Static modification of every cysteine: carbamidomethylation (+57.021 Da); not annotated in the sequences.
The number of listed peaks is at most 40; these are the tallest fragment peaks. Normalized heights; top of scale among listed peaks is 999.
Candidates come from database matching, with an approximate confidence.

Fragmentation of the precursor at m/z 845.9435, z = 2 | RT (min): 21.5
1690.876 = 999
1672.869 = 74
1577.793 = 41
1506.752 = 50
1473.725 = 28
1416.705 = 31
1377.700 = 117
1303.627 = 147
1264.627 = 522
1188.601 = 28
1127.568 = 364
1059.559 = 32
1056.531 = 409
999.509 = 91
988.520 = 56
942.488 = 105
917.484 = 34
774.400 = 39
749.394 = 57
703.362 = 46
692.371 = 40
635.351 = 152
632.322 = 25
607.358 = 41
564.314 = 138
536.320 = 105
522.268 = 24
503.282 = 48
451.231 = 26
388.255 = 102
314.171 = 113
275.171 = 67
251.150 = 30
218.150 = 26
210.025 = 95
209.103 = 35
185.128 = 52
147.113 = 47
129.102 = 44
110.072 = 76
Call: LAELHAGGPAAAEDLGAK
Confidence in the match: 99%
Modified residues: none | Chemical formula: C73H119N21O25 | Error: +2.3 ppm | Matched intensity: 96% | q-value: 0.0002 | From protein: Small ribosomal subunit protein eS1 (ACA1_220040, L8GQT3) | Location: 229-246 | Organism: Acanthamoeba castellanii | Neutral mass: 1689.872 Da
Peak labels: 110.07 is immonium H, 129.10 is y1-H2O, 147.11 is y1, 185.13 is b2, 209.10 is internal HA, 218.15 is y2, 251.15 is internal LH, 275.17 is y3, 314.17 is b3, 388.26 is y4, 451.23 is internal AELH, 503.28 is y5, 536.32 is a5, 564.31 is b5, 607.36 is a6, 632.32 is y6, 635.35 is b6, 692.37 is b7, 703.36 is y7, 749.39 is b8, 774.40 is y8, 917.48 is b10, 942.49 is y10, 988.52 is b11, 999.51 is y11, 1056.53 is y12, 1059.56 is b12, 1127.57 is y13, 1188.60 is b13, 1264.63 is y14, 1303.63 is b14, 1377.70 is y15, 1416.71 is b15, 1473.73 is b16, 1506.75 is y16, 1577.79 is y17, 1690.88 is precursor

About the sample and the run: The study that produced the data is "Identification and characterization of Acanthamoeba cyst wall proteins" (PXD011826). This sample is of Acanthamoeba castellanii str. Neff origin. Conditions of this sample: strain: Neff; material: purified mature cyst walls. Protein digestion was performed with trypsin.